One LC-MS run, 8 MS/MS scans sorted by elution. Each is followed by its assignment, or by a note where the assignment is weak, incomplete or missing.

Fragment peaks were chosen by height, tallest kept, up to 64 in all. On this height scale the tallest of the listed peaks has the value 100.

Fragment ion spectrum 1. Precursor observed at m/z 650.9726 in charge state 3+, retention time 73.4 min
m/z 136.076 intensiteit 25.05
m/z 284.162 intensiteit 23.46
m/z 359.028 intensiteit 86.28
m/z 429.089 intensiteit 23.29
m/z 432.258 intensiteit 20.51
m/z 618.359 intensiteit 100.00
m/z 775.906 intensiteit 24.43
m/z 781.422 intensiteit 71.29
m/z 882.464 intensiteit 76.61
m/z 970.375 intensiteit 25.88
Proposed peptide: VHNEC(+57.02)SENVTYSVAVSR, 0.90
Explained intensity: 67%
Cleavages seen: 5 of 16
Source protein: Rap-GAP domain-containing protein (sipa-1, H2L2C2)
Neutral mass: 1949.896 Da
Peaks accounted for:
618.359: y6
882.464: y8
781.422: y7
970.375: b8
136.076: Y immonium
432.258: y4

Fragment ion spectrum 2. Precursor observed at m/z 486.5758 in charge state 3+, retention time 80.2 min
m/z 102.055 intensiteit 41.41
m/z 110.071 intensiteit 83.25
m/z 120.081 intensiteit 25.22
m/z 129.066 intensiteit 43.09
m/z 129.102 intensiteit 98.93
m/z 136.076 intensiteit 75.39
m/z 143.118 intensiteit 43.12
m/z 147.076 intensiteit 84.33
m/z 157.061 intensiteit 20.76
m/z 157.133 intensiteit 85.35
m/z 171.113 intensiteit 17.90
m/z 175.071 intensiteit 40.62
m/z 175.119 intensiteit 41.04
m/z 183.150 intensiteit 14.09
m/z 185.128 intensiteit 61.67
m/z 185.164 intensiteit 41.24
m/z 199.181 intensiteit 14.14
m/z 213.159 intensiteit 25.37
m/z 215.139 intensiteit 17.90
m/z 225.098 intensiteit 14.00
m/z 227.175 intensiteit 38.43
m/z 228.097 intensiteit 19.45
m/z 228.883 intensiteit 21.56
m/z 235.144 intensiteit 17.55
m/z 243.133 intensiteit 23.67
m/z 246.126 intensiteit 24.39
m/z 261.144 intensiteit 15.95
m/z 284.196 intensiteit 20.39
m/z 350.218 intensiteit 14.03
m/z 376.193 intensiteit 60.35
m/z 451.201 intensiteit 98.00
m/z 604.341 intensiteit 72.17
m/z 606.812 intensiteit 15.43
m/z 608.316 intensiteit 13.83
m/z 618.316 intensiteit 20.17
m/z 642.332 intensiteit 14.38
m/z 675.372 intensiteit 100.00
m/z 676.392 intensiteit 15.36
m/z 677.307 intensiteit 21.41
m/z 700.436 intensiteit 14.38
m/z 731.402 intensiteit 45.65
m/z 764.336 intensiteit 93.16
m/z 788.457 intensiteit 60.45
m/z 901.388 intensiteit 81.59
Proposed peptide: SSAVLVHSWDGSGR, 0.99
Explained intensity: 39%
Cleavages seen: 7 of 13
Source protein: Receptor-type tyrosine-protein phosphatase-like ida-1 (ida-1, G5EGJ5)
Neutral mass: 1456.706 Da
Peaks accounted for:
451.201: y8++
764.336: y7
147.076: a2
110.071: H immonium
901.388: y8
376.193: y4
175.119: y1
175.071: b2
677.307: y6
157.061: b2-H2O
284.196: int(AVL)
228.097: b3-H2O
606.812: y11++
642.332: y12++
350.218: int(LVH)

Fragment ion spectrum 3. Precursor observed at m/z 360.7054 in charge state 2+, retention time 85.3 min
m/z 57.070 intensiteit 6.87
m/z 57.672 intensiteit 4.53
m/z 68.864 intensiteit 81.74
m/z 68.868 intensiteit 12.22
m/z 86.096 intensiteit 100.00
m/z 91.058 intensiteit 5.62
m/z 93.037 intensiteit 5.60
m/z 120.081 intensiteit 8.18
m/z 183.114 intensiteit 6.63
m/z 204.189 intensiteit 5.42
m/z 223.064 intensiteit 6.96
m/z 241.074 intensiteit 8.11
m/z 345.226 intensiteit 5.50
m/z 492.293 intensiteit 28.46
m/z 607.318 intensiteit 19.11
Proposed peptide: IFGAQGK, 0.60
Neutral mass: 719.396 Da
Peaks accounted for:
86.096: L/I immonium
607.318: y6
120.081: F immonium

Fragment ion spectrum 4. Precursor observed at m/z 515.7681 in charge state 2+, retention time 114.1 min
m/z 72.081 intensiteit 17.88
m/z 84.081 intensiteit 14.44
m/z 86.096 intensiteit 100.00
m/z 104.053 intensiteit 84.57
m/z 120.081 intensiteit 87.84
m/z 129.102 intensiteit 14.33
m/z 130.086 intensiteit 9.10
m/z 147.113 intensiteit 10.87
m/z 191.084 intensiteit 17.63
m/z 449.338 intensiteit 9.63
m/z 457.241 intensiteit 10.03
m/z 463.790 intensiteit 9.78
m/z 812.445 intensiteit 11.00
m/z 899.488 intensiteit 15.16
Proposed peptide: MSLIEFYK, 0.99
Explained intensity: 91%
Cleavages seen: 4 of 7
Source protein: Putative actin-binding protein UNC-115 (unc-115, O77133)
Neutral mass: 1029.522 Da
Peaks accounted for:
86.096: L/I immonium
120.081: F immonium
104.053: M immonium
191.084: a2
899.488: y7
84.081: K-NH3 immonium
129.102: y1-H2O
812.445: y6
147.113: y1
457.241: y3
130.086: y1-NH3

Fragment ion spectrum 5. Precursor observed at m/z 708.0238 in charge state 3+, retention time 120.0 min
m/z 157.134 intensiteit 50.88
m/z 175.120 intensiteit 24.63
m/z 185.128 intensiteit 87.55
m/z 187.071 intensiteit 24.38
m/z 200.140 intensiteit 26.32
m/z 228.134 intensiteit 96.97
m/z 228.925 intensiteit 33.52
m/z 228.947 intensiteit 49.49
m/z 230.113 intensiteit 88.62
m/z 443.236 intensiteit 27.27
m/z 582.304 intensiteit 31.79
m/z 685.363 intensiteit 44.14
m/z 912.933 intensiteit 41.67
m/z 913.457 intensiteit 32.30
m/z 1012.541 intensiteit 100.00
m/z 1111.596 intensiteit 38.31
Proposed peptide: ALLNMEDSHVVEVLENPGR, 0.90
Explained intensity: 63%
Cleavages seen: 6 of 18
Source protein: C2 domain-containing protein (snt-4, P91493)
Neutral mass: 2121.050 Da
Peaks accounted for:
1012.541: y9
228.134: int(LN)
185.128: b2
157.134: a2
685.363: y6
912.933: y16++
443.236: y4
200.140: int(LN-CO)
175.120: y1

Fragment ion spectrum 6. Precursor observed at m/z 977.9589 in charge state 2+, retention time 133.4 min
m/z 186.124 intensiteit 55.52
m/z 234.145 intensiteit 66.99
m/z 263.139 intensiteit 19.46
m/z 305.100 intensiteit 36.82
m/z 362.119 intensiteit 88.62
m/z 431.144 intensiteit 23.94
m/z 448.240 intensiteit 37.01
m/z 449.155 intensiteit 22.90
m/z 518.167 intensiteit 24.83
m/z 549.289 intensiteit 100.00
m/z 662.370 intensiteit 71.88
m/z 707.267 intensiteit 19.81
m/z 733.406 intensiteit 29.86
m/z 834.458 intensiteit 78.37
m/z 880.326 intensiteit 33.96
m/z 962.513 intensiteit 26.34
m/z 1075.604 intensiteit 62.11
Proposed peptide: (+42.01)-MMGSSSQELQTALTDVSK, 0.99
Explained intensity: 88%
Cleavages seen: 11 of 17
Source protein: Signal transducer and activator of transcription 1 (sta-1, Q9NAD6)
Neutral mass: 1953.903 Da
Peaks accounted for:
549.289: y5
362.119: b3
834.458: y8
662.370: y6
234.145: y2
1075.604: y10
448.240: y4
305.100: b2
880.326: b8
733.406: y7
962.513: y9
518.167: b5-H2O
431.144: b4-H2O
449.155: b4

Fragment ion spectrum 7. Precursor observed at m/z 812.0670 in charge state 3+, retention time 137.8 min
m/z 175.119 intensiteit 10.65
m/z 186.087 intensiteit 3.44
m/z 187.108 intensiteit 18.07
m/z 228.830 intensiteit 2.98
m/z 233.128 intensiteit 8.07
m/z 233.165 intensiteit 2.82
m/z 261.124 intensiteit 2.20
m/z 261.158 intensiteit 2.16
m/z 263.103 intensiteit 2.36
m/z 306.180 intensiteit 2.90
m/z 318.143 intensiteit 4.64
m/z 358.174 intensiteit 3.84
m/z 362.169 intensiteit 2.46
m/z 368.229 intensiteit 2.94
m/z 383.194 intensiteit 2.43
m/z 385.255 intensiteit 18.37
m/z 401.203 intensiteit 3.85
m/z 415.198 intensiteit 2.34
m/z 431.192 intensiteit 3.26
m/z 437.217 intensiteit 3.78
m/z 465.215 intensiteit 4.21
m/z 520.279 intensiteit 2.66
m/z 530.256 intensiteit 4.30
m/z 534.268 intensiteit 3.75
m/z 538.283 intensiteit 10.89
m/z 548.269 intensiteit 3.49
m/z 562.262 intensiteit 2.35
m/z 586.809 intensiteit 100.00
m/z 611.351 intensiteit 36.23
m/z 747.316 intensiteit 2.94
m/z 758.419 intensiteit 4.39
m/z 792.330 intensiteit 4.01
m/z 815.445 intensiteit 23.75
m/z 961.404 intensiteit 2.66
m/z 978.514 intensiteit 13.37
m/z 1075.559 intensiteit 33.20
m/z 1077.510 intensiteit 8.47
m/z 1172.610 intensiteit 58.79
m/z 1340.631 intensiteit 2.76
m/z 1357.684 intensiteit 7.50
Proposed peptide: SVVDFMQGNVGQPPYGFPEPLR, 0.99
Explained intensity: 94%
Cleavages seen: 12 of 21
Source protein: Pyruvate carboxylase 1 (pyc-1, O17732)
Neutral mass: 2433.179 Da
Peaks accounted for:
586.809: y10++
1172.610: y10
611.351: y5
1075.559: y9
815.445: y7
385.255: y3
187.108: b2
978.514: y8
538.283: y9++
175.119: y1
1077.510: b10
233.128: int(PY-CO)
1357.684: y12
318.143: int(PYG)
758.419: y6
530.256: b5-H2O
465.215: int(PYGF)
401.203: b4
358.174: int(PPY)
548.269: b5
186.087: int(QG)
431.192: int(GFPE)
368.229: y3-NH3
306.180: y5++
961.404: b9-NH3
520.279: a5
362.169: int(VDF)
383.194: b4-H2O
263.103: int(DF)
415.198: int(PPYG)
261.124: int(PY)

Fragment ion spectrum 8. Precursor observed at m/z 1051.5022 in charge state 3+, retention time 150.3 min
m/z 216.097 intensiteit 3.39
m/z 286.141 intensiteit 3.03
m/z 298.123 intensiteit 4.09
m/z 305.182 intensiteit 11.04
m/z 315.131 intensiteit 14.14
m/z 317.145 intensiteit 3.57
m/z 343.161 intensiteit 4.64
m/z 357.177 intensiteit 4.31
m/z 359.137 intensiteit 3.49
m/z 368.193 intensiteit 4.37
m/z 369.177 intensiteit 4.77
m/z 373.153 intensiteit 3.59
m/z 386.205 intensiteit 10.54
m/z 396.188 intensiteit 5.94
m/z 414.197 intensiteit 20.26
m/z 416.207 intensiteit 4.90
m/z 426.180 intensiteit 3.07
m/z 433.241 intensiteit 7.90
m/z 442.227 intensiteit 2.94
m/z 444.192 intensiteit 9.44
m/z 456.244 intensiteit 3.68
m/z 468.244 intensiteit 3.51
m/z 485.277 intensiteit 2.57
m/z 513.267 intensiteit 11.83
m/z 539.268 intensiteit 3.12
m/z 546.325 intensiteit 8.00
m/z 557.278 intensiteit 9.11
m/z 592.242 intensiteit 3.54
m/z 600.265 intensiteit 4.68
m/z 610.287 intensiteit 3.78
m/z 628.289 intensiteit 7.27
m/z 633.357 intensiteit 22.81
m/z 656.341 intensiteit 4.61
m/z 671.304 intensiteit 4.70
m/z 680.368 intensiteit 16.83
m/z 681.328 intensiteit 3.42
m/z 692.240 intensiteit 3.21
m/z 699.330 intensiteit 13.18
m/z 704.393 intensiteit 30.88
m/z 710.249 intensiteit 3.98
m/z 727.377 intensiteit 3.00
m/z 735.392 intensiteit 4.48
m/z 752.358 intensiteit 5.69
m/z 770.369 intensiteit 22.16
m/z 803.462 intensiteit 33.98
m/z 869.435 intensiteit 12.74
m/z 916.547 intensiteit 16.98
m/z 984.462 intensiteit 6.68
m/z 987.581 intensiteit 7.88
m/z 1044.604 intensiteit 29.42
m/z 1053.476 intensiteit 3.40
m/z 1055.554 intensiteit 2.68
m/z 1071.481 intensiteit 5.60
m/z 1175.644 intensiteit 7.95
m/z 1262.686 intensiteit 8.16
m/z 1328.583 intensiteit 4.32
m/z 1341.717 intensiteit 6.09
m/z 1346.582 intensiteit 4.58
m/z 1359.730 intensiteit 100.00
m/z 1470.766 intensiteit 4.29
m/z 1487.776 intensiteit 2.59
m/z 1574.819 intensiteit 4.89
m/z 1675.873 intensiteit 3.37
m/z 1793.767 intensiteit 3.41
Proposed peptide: AGADVVDAAVDSMSGMTSQPSMGAIVASLQGTK, 0.99
Explained intensity: 87%
Cleavages seen: 24 of 32
Source protein: Pyruvate carboxylase 1 (pyc-1, O17732)
Neutral mass: 3151.485 Da
Peaks accounted for:
1359.730: y14
803.462: y8
704.393: y7
1044.604: y11
633.357: y6
770.369: b9
414.197: b5
916.547: y9
680.368: y14++
315.131: b4
699.330: b8
869.435: b10
513.267: b6
305.182: y3
386.205: a5
444.192: int(QPSM)
557.278: int(PSMGAI)
1262.686: y13
546.325: y5
1175.644: y12
433.241: y4
987.581: y10
628.289: b7
984.462: b11
1341.717: y14-H2O
396.188: b5-H2O
752.358: b9-H2O
1574.819: y16
343.161: int(GADV)
1346.582: b15
735.392: y15-H2O++
1328.583: b15-H2O
357.177: int(VDAA)
1470.766: y15-NH3
610.287: b7-H2O
373.153: int(PSMG)
317.145: int(TSQ)
1793.767: b19
1053.476: b12-H2O
216.097: int(SQ)
1675.873: y17
286.141: int(ADV)
1487.776: y15

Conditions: Species of origin: Caenorhabditis elegans. Protease used: trypsin. Acquired on Q Exactive HF with HCD.